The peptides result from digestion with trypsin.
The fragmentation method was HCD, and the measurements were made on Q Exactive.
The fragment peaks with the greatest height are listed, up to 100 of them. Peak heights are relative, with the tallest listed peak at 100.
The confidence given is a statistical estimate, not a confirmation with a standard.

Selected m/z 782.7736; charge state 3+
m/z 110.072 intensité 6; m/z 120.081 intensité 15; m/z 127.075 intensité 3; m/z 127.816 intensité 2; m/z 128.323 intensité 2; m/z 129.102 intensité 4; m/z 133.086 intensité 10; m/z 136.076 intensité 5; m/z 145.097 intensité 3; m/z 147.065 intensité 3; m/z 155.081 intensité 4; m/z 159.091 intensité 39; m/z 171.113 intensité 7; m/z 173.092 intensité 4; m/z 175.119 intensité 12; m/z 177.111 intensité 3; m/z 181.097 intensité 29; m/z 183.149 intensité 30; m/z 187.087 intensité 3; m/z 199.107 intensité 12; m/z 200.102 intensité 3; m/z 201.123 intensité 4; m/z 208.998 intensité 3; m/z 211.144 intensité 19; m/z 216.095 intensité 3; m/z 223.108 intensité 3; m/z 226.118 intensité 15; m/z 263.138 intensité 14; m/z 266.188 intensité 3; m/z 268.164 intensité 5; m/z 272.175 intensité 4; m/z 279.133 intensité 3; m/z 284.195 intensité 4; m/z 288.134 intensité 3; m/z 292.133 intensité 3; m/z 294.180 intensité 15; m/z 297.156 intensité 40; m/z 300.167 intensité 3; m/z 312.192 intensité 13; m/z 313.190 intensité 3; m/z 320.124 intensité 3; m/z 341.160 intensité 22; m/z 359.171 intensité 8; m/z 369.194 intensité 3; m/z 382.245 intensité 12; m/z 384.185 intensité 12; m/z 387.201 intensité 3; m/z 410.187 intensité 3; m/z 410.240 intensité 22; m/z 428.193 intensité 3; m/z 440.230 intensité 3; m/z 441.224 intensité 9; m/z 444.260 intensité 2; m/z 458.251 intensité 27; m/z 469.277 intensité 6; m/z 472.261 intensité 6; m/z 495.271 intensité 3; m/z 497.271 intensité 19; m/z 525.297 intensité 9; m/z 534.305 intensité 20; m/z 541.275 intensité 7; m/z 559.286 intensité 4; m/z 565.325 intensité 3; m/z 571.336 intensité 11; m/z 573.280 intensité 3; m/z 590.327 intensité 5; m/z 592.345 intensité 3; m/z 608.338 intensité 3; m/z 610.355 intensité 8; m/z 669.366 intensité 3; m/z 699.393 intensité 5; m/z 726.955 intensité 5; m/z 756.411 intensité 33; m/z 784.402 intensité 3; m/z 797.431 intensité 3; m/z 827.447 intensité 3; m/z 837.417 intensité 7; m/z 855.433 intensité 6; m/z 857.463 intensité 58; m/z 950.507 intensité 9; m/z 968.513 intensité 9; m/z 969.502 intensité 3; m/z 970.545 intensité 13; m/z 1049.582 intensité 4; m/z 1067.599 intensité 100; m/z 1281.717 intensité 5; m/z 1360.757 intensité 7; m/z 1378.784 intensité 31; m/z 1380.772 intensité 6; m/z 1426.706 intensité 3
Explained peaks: y1 = 175.119, y3 = 458.251, y4 = 571.336, y5 = 699.393, y6 = 756.411, y7 = 857.463, y8 = 970.545, y9 = 1067.599, y9 2+ = 534.305, y11 = 1281.717, y12 = 1378.784, b2 = 173.092, b3 = 359.171, b4 = 472.261, b5 = 559.286, b7 = 784.402, b8 = 855.433, b9 = 968.513, y3-NH3 = 441.224, y9-H2O = 1049.582, y9-H2O 2+ = 525.297, y12-H2O = 1360.757, b2-H2O = 155.081, b3-H2O = 341.160, b5-H2O = 541.275, b8-H2O = 837.417, b9-H2O = 950.507, a2 = 145.097, a4 = 444.260, internal-PT-CO = 171.113, internal-PT-H2O = 181.097, internal-IP-CO = 183.149, internal-PT = 199.107, internal-QA = 200.102, internal-LS = 201.123, internal-IP = 211.144, internal-PQ = 226.118, internal-TW = 288.134, internal-IPT-H2O = 294.180, internal-PQA = 297.156, internal-IPT = 312.192, internal-WLS-H2O = 369.194, internal-SPQA = 384.185, internal-WLS = 387.201, internal-PQAI = 410.240, internal-PLTGQ = 497.271, internal-PQAIPT = 608.338, internal-PLTGQL = 610.355, immonium W = 159.091
Peptide: ATWLSPQAIPTLPLTGQLPWR
Confidence: 99%
Mods: none | Theoretical neutral mass: 2345.2896 Da | Precursor error: +4.0 ppm | Intensity explained: 81% | Bonds covered: 16 of 20 | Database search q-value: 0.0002 | Neutral mass: 2345.299 Da